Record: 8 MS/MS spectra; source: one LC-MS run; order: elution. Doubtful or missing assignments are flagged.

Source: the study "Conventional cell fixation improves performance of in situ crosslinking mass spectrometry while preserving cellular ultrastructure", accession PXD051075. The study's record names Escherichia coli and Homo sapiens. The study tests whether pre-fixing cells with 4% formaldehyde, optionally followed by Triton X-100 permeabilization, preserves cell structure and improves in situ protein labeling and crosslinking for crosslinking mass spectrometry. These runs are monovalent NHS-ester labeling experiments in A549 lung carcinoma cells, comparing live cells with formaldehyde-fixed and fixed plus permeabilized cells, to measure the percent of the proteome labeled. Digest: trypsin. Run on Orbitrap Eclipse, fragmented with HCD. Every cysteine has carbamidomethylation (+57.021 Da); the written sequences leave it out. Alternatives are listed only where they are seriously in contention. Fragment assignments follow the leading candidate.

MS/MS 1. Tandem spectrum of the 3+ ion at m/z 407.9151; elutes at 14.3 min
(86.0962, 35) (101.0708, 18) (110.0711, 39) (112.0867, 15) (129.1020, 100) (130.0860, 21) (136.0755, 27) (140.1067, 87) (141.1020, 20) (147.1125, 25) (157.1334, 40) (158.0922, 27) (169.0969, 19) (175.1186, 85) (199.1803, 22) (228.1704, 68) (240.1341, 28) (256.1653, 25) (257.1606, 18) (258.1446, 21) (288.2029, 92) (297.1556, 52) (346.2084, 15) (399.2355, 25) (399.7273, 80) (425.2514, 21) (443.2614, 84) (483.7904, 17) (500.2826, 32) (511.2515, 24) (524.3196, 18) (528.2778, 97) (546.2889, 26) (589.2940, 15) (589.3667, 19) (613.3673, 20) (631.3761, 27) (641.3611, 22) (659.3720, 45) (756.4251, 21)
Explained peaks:
101.0708,Imm-Q
129.1020,y1-H2O
130.0860,y1-NH3
147.1125,y1
157.1334,a1
228.1704,a2
240.1341,internal APA
256.1653,b2
257.1606,y2-H2O
258.1446,y2-NH3
297.1556,internal PAQ
346.2084,y3
425.2514,y4-H2O
443.2614,y4
483.7904,y9++
524.3196,internal PAQKV
Putative peptide: K(+56.03)APAQKVPAQK
P(correct): 0.40

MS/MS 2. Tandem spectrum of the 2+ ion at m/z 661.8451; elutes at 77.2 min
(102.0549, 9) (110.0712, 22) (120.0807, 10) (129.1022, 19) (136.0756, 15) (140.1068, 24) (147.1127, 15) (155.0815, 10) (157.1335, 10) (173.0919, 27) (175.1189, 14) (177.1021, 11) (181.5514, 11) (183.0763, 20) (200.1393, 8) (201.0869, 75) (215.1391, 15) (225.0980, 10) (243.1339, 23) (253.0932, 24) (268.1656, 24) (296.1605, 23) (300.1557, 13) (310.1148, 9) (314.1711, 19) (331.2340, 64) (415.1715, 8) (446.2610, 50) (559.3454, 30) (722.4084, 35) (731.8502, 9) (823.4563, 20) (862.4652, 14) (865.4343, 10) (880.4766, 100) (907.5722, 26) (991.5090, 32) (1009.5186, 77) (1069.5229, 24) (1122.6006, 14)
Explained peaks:
102.0549,a1
129.1022,y1-H2O
136.0756,Imm-Y
147.1127,y1
173.0919,a2
183.0763,b2-H2O
201.0869,b2
215.1391,internal IE-CO
243.1339,internal IE
296.1605,b3-H2O
300.1557,internal DK(+56.03)
314.1711,b3
331.2340,y2
446.2610,y3
559.3454,y4
722.4084,y5
823.4563,y6
862.4652,y7-H2O
880.4766,y7
991.5090,y8-H2O
1009.5186,y8
1122.6006,y9
Putative peptide: EAIEGTYIDK(+56.03)K
P(correct): 0.90
Modified residues: propionylation on K10
Cleavages seen: 9 of 10
Protein: Small ribosomal subunit protein uS17 (RPS11, P62280)

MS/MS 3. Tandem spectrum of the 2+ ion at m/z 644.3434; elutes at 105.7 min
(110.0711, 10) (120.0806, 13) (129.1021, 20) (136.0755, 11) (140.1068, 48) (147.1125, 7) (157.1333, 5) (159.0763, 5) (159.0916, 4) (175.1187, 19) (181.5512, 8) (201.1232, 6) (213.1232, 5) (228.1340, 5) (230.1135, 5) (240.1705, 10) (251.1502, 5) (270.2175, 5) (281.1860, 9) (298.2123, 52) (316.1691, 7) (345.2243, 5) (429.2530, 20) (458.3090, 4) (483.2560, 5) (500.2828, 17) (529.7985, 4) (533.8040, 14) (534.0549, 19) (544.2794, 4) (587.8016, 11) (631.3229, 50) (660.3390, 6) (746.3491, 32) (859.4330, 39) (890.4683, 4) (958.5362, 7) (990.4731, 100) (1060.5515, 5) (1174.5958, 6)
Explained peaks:
175.1187,y1
270.2175,a2
281.1860,b2-NH3
298.2123,b2
316.1691,y5++
429.2530,b3
483.2560,y4-NH3
500.2828,y4
544.2794,internal K(+56.03)MID
587.8016,y9++
631.3229,y5
746.3491,y6
859.4330,y7
990.4731,y8
1174.5958,y9
Putative peptide: IK(+56.03)MIDMPVER
P(correct): 0.90
Modified residues: propionylation on K2
Cleavages seen: 7 of 9
Protein: RNA-binding protein with serine-rich domain 1 (RNPS1, Q15287)

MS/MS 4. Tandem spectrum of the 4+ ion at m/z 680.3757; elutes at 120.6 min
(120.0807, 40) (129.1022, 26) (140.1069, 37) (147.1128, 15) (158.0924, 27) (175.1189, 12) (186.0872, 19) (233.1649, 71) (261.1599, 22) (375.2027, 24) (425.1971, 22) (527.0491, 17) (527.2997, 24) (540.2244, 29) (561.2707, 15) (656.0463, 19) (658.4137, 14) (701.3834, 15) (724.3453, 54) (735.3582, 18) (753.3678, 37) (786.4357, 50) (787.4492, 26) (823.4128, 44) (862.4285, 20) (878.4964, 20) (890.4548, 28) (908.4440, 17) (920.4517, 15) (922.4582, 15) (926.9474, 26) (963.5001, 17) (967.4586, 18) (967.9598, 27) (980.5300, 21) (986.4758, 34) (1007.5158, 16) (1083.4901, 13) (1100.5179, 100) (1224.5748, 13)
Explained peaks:
120.0807,Imm-F
129.1022,y1-H2O
147.1128,y1
656.0463,y17+++
658.4137,y6
701.3834,y12++
735.3582,b8-H2O
753.3678,b8
786.4357,y14++
787.4492,y7
878.4964,y15++
963.5001,b10
Putative peptide: LGGHGPSFPLK(+56.03)GITEQQKEGLEIVK
P(correct): 0.40

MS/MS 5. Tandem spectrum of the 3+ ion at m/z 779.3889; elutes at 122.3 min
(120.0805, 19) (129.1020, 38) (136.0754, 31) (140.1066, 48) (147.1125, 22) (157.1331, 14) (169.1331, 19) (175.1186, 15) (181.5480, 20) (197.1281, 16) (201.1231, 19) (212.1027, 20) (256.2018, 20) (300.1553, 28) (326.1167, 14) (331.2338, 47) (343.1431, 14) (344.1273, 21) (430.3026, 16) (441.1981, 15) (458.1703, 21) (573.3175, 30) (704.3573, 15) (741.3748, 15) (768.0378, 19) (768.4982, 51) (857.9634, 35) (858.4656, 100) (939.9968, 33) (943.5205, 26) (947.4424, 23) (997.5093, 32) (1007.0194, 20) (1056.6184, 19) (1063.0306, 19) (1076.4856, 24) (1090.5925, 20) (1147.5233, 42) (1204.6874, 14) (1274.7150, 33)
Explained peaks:
120.0805,Imm-F
129.1020,y1-H2O
136.0754,Imm-Y
147.1125,y1
212.1027,b2
326.1167,b3-NH3
331.2338,y2
343.1431,b3
344.1273,internal PMD
430.3026,y3
441.1981,internal PVED
458.1703,b4
768.4982,y6
857.9634,y14++
858.4656,y14++ 13C
1056.6184,y8
Putative peptide: NPMDYPVEDAFCKPQLVK(+56.03)K with an M+1 precursor
P(correct): 0.90
Modified residues: propionylation on K18
Cleavages seen: 9 of 18
Protein: Retinoic acid-induced protein 3 (GPRC5A, Q8NFJ5)

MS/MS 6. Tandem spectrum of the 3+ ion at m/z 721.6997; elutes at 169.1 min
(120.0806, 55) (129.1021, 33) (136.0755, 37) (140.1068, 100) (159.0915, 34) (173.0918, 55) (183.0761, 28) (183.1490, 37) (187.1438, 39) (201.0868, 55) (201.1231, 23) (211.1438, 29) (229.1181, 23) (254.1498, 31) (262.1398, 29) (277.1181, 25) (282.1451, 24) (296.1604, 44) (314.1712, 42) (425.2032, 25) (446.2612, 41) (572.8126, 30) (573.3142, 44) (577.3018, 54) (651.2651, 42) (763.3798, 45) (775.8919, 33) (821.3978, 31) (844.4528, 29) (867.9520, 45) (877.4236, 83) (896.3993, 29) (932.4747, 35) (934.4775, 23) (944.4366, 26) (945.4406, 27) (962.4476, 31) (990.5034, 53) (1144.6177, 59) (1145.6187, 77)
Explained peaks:
120.0806,Imm-F
129.1021,y1-H2O
159.0915,Imm-W
173.0918,a2
183.0761,b2-H2O
201.0868,b2
262.1398,y2
282.1451,b3-H2O
446.2612,y3
577.3018,y4
763.3798,y5
877.4236,y6
944.4366,b8-H2O
945.4406,b8-H2O 13C
962.4476,b8
990.5034,y7
Putative peptide: EAVEKEFEPLLNWMK(+56.03)DK with an M+1 precursor
P(correct): 0.40

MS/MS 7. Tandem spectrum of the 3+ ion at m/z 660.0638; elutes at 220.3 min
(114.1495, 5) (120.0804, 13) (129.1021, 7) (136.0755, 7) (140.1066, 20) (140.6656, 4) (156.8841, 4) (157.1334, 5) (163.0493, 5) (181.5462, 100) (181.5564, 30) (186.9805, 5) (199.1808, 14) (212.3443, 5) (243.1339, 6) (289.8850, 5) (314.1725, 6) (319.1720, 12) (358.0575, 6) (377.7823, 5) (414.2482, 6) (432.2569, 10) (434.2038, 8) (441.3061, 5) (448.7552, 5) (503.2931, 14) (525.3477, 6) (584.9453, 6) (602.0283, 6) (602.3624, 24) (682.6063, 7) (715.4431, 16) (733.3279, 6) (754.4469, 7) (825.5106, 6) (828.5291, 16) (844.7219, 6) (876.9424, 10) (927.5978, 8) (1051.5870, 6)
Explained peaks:
319.1720,y3
414.2482,y4-H2O
432.2569,y4
503.2931,y5
602.3624,y6
715.4431,y7
828.5291,y8
927.5978,y9
Putative peptide: QGELPLVK(+56.03)EVLLVALGSR with an M+1 precursor
P(correct): 0.40

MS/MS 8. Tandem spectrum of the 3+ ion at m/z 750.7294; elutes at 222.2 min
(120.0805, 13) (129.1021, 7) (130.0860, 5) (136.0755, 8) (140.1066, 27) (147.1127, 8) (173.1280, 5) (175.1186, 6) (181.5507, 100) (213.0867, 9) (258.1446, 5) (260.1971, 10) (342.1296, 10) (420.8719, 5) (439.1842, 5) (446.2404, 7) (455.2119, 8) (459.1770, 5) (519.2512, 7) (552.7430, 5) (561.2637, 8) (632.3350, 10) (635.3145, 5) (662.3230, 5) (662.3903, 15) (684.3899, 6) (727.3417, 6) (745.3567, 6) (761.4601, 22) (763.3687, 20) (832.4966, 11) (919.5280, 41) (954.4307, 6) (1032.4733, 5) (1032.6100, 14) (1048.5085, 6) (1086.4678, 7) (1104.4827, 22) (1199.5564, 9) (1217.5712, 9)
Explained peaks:
120.0805,Imm-F
129.1021,y1-H2O
130.0860,y1-NH3
147.1127,y1
213.0867,internal PD
258.1446,internal SAV
260.1971,y2
342.1296,internal PDE
446.2404,b4
455.2119,internal PDEL
552.7430,b10++
561.2637,b5
662.3903,y6
745.3567,b7-H2O
761.4601,y7
763.3687,b7
832.4966,y8
919.5280,y9
1032.6100,y10
1086.4678,b10-H2O
1104.4827,b10
1199.5564,b11-H2O
1217.5712,b11
Putative peptide: GGFK(+56.03)DTTPDELLSAVMTAVLK with an M+1 precursor
P(correct): 0.90
Modified residues: propionylation on K4
Cleavages seen: 11 of 20
Protein: 3-ketoacyl-CoA thiolase, peroxisomal (ACAA1, P09110)